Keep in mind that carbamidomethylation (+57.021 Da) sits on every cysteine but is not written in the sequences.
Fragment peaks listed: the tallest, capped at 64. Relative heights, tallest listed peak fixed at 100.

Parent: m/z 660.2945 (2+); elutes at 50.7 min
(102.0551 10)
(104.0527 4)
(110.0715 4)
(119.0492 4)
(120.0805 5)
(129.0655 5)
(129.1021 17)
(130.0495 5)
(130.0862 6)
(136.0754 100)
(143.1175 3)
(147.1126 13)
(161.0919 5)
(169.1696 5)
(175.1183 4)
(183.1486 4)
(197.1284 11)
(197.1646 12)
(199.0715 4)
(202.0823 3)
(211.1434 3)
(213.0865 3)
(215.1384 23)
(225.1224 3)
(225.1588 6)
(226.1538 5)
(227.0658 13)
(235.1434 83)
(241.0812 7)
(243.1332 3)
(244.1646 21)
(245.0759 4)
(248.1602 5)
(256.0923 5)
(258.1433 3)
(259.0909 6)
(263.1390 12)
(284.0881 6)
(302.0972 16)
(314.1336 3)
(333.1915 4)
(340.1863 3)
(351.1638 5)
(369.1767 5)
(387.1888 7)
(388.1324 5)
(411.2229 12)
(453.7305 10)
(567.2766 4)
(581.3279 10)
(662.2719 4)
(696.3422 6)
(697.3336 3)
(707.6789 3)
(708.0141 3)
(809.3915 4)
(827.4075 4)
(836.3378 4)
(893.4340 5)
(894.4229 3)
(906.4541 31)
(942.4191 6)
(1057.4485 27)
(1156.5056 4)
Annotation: 147.1126: y1 +K, 248.1602: y2 +T, 411.2229: y3 +Y, 581.3279: y5 +GL, 942.4191: y8 +DMD, 1057.4485: y9 +D, 263.1390: b2 +YV, 129.1021: y1-H2O, 130.0862: y1-NH3, 809.3915: y7-H2O, 235.1434: a2, 104.0527: imm. M, 136.0754: imm. Y
Leading candidate: YVDDMDGLYTK
Confidence: almost certain, 99%
Runners-up: n/a
PTMs: none; Formula: C58H86N12O21S; Precursor error: -0.5 ppm; Species: Homo sapiens; Observed mass: 1318.574 Da; Residues whose order the peaks leave open: Y1-V2, D4-D6, G7-L8

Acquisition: Organism(s): Homo sapiens. Fragmentation was carried out by HCD.